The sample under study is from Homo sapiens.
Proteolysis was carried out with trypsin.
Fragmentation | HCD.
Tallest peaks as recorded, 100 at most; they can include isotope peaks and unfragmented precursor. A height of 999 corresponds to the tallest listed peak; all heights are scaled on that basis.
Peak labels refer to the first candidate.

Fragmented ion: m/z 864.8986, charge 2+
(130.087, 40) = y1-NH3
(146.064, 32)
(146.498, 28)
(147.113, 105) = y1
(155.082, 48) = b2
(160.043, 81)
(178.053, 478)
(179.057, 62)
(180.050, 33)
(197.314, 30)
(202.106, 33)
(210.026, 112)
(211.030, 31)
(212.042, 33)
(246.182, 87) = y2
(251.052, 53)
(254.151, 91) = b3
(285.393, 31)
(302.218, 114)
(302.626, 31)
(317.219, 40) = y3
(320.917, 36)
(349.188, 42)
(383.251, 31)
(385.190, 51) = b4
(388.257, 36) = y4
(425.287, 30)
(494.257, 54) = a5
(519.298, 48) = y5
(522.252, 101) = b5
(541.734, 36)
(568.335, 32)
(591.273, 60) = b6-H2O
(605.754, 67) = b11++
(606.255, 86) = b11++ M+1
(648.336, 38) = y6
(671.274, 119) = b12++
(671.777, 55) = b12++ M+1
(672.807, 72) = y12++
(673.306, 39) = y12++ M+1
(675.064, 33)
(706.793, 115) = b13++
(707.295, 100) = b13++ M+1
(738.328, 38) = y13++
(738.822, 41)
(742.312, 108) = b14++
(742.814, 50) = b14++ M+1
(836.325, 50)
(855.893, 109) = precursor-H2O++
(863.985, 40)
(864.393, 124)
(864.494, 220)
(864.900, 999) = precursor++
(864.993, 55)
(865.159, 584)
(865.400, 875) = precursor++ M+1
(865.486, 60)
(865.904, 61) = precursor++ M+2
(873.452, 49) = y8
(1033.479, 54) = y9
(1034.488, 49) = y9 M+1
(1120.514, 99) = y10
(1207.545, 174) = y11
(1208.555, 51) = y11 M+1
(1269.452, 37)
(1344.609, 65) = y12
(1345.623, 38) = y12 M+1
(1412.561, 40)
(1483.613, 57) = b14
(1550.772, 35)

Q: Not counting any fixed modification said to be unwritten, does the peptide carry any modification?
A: Yes; carbamidomethylation on C8.

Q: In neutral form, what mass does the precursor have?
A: Result 1727.783 Da; calc: (m/z − 1.00728) × 2.

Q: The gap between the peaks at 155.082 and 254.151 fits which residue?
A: The gap is 99.069, which matches valine (V), residue mass 99.068.

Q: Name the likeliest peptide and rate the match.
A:
* PGVMHSSC(cam)PQEMAAVK, firm, 99%